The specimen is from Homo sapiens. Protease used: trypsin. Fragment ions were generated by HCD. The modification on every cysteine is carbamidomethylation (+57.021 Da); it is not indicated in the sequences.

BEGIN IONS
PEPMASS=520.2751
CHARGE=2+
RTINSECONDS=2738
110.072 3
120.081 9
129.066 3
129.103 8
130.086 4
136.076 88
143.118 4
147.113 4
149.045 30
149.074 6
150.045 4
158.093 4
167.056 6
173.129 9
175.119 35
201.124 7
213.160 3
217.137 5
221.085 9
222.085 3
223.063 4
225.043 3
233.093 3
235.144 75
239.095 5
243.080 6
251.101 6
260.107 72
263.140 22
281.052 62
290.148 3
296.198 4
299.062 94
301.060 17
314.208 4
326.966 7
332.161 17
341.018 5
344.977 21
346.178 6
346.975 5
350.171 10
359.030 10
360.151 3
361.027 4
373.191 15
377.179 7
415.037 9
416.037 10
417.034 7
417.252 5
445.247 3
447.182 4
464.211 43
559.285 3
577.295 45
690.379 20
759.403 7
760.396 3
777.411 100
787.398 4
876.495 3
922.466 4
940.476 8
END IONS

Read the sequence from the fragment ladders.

The neutral mass calculated from the precursor m/z 520.2751 and charge 2+ is 1038.536 Da.

y ions: C-terminus first, starting mass water plus a proton (19.018):
y1 175.119: +156.101 = R
y2 290.148: +115.029 = tentatively D
y3 377.179: +87.031 = S
y4 464.211: +87.032 = S
y5 577.295: +113.084 = L/I
y6 690.379: +113.084 = L/I
y7 777.411: +87.032 = S
y8 940.476: +163.065 = Y
Last y -> MH+ (whole peptide): 99.07 = V

b ladder (N-terminus first), start = proton (1.007):
b2 263.140: +262.133 = possibly V + Y (order not shown)
b3 350.171: +87.031 = S

These steps get as far as VYSLLSS[115.029 Da]R, leaving the gaps open. L stands for leucine or isoleucine, which have the same mass.

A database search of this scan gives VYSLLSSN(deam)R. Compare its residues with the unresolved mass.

115.029 Da is N(deam), whose residues add up to 115.027.
Whole peptide: calculated 1038.535 Da, measured 1038.536.

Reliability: 99%
Fragment ions: 777.411 y7; 136.076 Imm-Y; 235.144 a2; 577.295 y5; 464.211 y4; 175.119 y1; 263.140 b2; 690.379 y6; 332.161 b3-H2O; 350.171 b3; 173.129 SL-CO internal; 940.476 y8; 377.179 y3; 759.403 y7-H2O; 201.124 SL internal; 251.101 YS internal; 447.182 y4-NH3; 314.208 SLL internal; 296.198 SLL-H2O internal; 922.466 y8-H2O; 158.093 y1-NH3; 233.093 YS-H2O internal; 290.148 y2; 559.285 y5-H2O; 445.247 b4-H2O; 360.151 y3-NH3